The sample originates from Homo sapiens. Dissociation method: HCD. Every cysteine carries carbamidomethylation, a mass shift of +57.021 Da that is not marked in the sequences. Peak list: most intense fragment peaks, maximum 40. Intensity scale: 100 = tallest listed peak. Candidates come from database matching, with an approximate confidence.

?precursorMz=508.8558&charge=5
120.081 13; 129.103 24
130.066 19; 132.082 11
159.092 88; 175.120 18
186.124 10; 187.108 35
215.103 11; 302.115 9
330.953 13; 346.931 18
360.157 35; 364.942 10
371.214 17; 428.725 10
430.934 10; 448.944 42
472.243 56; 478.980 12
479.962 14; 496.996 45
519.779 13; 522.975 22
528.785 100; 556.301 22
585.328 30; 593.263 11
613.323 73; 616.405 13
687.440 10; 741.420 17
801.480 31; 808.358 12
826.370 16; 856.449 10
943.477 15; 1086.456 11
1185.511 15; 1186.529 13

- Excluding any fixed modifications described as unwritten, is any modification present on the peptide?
  The answer is no.

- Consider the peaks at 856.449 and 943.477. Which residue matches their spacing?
  The distance between the peaks is 87.028, which fits the residue mass of serine (S), 87.032.

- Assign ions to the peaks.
  120.081 is Imm-F | 159.092 is Imm-W | 175.120 is y1 | 186.124 is internal KG | 187.108 is b2 | 302.115 is internal DW | 360.157 is internal PFD | 371.214 is y6^2 | 428.725 is y7^2 | 472.243 is y8^2 | 519.779 is y9-H2O^2 | 528.785 is y9^2 | 556.301 is y4 | 585.328 is y10^2 | 593.263 is b11^2 | 613.323 is y5 | 741.420 is y6 | 808.358 is b8-H2O | 826.370 is b8 | 856.449 is y7 | 943.477 is y8 | 1185.511 is b11

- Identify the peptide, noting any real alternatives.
  VSDQHATSPFDWLLSDKGPFHR
Reliability: 99%